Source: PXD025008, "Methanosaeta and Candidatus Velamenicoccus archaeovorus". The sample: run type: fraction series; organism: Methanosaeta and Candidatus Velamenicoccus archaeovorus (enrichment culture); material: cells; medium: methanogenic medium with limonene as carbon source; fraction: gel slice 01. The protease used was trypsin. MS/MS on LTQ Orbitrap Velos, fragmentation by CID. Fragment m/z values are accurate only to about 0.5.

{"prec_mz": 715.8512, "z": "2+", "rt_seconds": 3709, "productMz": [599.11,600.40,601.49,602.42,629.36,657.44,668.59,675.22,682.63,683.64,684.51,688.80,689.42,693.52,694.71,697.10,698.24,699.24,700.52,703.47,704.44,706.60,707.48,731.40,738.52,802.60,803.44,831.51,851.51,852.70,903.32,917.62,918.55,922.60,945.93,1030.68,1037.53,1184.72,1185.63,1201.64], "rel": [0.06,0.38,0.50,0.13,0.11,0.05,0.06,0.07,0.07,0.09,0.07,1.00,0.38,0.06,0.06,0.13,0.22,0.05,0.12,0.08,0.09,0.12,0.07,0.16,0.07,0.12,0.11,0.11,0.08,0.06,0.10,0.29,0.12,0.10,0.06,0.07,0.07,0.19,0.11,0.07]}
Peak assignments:
738.52	y6
851.51	y7 +L
922.60	y8 +A
1037.53	y9 +D
1184.72	y10 +F
693.52	b6
917.62	b8-H2O
918.55	b8-H2O M+1
1185.63	y10 M+1
Sequence: M[Oxidation]VFDALEIADYK, probability 90%
Theoretical neutral mass: 1429.6799 Da; Precursor mass error: +5.5 ppm; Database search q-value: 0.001; Observed mass: 1429.688 Da